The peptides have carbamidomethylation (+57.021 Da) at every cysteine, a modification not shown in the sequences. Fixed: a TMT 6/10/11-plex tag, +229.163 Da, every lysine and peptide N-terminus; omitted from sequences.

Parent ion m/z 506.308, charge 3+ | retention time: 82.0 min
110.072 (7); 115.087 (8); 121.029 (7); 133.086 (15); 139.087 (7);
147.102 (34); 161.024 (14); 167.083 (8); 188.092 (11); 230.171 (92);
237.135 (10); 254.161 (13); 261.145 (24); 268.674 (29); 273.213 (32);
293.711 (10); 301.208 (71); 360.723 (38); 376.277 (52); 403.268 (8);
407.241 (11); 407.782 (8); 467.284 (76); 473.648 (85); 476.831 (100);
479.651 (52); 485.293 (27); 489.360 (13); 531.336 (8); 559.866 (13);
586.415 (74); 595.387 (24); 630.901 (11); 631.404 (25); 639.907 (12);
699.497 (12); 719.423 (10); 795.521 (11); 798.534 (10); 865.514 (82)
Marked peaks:
y1 +K 376.28
y2 +I 489.36
y3 +P 586.42
y3^2+ 293.71
y4 +L 699.50
y6^2+ +PR 476.83
b1 +A 301.21
y8-H3PO4^2+ 559.87
b3-H3PO4 467.28
b5-H3PO4^2+ 360.72
a1 273.21
p-H3PO4^3+ 473.65
PR internal 254.16
intact tag 230.17
Peptide matches:
#1 APS(ph)PRLPIK [99%]
Molecular formula: C61[13C]8H120N15[15N]2O18P
Theoretical neutral mass: 1515.8944 Da
From protein: WAS/WASL-interacting protein family member 3 (Wipf3, P0C7L0)
Neutral mass: 1515.902 Da
Residues whose order the peaks leave open: P2-S3, P4-R5

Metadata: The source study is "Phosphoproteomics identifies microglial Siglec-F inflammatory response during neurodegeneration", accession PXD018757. The sample under study is from Mus musculus. Conditions of this sample: method: TMT labelled, phosphopeptide enrichment, LC-MS/MS. The protease here was trypsin. Fragmentation technique: HCD.